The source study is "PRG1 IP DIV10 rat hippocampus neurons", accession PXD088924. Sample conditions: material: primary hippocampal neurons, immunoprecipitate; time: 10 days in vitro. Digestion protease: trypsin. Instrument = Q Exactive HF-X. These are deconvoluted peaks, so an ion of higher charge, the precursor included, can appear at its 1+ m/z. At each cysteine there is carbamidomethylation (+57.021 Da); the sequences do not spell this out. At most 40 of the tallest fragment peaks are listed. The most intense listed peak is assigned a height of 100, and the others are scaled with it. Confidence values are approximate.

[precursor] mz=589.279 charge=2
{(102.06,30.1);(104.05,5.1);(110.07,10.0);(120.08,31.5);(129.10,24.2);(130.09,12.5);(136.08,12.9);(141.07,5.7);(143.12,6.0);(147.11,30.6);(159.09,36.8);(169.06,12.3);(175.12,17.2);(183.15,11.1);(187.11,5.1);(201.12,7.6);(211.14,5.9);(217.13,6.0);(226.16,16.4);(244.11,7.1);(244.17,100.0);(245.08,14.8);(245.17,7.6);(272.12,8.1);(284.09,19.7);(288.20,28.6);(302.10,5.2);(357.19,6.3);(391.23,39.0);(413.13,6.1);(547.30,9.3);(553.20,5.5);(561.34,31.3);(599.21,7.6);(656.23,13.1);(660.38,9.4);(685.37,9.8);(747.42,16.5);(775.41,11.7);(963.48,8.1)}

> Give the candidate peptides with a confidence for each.
#1 EGDEWGIFPK (99%)

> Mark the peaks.
y_1 147.11, y_2 244.17, y_3 391.23, y_5 561.34, y_6 747.42, b_3 302.10, y_1-H2O 129.10, y_1-NH3 130.09, y_2-H2O 226.16, b_2-H2O 169.06, b_3-H2O 284.09, b_4-H2O 413.13, b_5-H2O 599.21, b_6-H2O 656.23, a_1 102.06, int. WG 244.11, int. DE 245.08, int. WGI 357.19, imm(F) 120.08, imm(W) 159.09